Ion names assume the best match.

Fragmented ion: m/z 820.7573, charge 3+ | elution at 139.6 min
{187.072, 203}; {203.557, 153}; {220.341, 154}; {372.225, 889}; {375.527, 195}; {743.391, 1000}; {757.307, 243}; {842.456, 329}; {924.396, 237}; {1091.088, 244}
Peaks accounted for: y(4) at 372.225; y(7) +GQW at 743.391; y(8) +V at 842.456; b(2) +GE at 187.072
Best candidate: GEVTDETVFSVALAQAVGQWPGAK
Confidence: 60%
Not ruled out: something else, probability 40%
Observed mass: 2459.250 Da

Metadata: The sample was obtained from Mus musculus. Experimental condition: strain: F9; tumor type: teratocarcinoma; extract: membrane-enriched fraction. The digestion used trypsin. Instrument: Q Exactive, HCD.